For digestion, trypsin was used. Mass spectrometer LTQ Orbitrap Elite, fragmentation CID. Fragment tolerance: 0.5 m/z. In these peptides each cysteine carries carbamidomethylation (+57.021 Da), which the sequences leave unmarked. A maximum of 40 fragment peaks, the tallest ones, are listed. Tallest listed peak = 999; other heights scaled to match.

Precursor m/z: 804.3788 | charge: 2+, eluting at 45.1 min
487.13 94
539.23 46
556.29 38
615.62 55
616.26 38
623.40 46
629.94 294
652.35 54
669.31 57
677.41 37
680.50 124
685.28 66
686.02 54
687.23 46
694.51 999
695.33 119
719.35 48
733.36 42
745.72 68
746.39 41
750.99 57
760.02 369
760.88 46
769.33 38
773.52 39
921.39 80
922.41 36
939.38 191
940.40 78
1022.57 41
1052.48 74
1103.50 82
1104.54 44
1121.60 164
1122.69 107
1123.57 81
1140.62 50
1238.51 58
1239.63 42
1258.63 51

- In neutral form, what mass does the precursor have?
  Evaluating 2 × (m/z − 1.00728) gives 1606.743 Da.

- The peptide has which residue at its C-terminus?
  Alanine, symbol A.

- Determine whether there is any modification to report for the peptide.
  The answer is no.

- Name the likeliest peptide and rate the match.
  AANLDAIHDTVHEMA
Confidence: 0.99
Alternative assignments: n/a

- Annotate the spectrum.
  y4 at 487.13, y8 at 939.38, y9 +I at 1052.48, y11 +DA at 1238.51, y13²⁺ +NL at 733.36, b6 at 556.29, b9 +IHD at 921.39, b10 +T at 1022.57, b11 +V at 1121.60, b12 +H at 1258.63, b12²⁺ at 629.94, b13²⁺ +E at 694.51, b6-NH3 at 539.23, b7-NH3 at 652.35, b11-H2O at 1103.50, b14²⁺ or y14-H2O²⁺ at 760.02, b9 iso1 at 922.41, y8 iso1 at 940.40, b11 iso1 at 1122.69, y11 iso1 at 1239.63

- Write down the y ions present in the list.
  y4, y8, y9, y11 and y13.

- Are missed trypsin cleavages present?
  It has none.

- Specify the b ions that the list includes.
  b6, b9, b10, b11, b12 and b13.